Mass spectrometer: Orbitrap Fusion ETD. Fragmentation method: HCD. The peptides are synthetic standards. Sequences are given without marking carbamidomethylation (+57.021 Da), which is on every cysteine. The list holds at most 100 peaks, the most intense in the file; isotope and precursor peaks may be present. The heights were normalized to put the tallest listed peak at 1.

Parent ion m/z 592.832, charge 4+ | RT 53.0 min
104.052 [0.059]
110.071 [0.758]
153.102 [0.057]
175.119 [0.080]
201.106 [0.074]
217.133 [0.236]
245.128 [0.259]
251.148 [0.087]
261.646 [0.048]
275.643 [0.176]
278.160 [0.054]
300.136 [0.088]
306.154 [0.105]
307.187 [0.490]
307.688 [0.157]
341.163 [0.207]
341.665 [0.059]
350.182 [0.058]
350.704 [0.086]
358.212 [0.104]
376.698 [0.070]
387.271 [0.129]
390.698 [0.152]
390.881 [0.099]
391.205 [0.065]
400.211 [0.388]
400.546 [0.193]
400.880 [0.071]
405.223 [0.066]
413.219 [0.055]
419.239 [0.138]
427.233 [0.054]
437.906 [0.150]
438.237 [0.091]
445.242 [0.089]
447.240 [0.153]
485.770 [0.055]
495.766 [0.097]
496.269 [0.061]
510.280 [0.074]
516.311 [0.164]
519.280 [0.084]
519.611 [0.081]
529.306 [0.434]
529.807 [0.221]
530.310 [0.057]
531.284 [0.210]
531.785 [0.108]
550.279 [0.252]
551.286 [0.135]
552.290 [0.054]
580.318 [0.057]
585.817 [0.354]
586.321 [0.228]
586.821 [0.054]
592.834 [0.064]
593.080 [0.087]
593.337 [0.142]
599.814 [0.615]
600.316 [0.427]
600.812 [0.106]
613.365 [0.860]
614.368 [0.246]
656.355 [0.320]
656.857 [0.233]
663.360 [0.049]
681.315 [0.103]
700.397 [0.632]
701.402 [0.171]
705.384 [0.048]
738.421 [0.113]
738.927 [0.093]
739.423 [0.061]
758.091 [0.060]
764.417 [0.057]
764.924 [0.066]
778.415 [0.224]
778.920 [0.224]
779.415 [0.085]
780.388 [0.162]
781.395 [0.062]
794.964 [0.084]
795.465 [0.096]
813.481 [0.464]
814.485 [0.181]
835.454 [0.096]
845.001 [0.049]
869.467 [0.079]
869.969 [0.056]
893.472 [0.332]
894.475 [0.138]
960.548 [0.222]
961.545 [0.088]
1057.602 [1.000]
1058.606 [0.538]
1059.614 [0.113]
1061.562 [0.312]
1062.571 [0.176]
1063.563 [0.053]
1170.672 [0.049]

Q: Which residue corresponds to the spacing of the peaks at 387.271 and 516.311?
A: Taking the difference yields 129.040, in agreement with glutamate (E), residue mass 129.043.

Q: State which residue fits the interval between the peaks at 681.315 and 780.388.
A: A residue mass of 99.068, that of valine (V), matches the observed gap of 99.073.

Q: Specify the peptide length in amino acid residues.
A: Number of residues: 21.

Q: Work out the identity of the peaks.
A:
175.119	y1 +R
387.271	y3 +VL
516.311	y4 +E
613.365	y5 +P
307.187	y5++
700.397	y6 +S
350.704	y6++
813.481	y7 +L
960.548	y8 +F
1057.602	y9 +P
529.306	y9++
738.421	y13++
794.964	y14++ +L
300.136	b3 +PMA
413.219	b4 +L
550.279	b5 +H
275.643	b5++
681.315	b6 +M
341.163	b6++
780.388	b7 +V
390.698	b7++
893.472	b8 +L
447.240	b8++
495.766	b9++ +P
1061.562	b10 +A
531.284	b10++
599.814	b11++ +H
400.211	b11+++
656.355	b12++ +L
437.906	b12+++
778.415	b14++ +PF
519.280	b14+++
795.465	y7-H2O
869.467	b16-H2O++
201.106	a2
592.834	precursor++++
217.133	PF-CO internal
245.128	PF internal
251.148	LH internal
306.154	PAH internal
358.212	LPF internal
419.239	LPAH internal
445.242	PFLS internal
663.360	PAHLPF internal
104.052	immonium M
110.071	immonium H
307.688	y5++ isotope
341.665	b6++ isotope
391.205	b7++ isotope
400.546	b11+++ isotope
400.880	b11+++ 2nd isotope
438.237	b12+++ isotope
496.269	b9++ isotope
519.611	b14+++ isotope
529.807	y9++ isotope
530.310	y9++ 2nd isotope
531.785	b10++ isotope
551.286	b5 isotope
552.290	b5 2nd isotope
593.080	precursor++++ isotope
593.337	precursor++++ 2nd isotope
600.316	b11++ isotope
600.812	b11++ 2nd isotope
614.368	y5 isotope
656.857	b12++ isotope
701.402	y6 isotope
738.927	y13++ isotope
739.423	y13++ 2nd isotope
778.920	b14++ isotope
779.415	b14++ 2nd isotope
781.395	b7 isotope
814.485	y7 isotope
869.969	b16-H2O++ isotope
894.475	b8 isotope
961.545	y8 isotope
1058.606	y9 isotope
1059.614	y9 2nd isotope
1062.571	b10 isotope
1063.563	b10 2nd isotope

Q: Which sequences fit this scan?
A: PMALHMVLPAHLPFLSPEVLR (prob. 99%)

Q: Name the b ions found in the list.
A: b3, b4, b5, b6, b7, b8, b9, b10, b11, b12 and b14.

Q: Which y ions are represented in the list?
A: y1, y3, y4, y5, y6, y7, y8, y9, y13 and y14.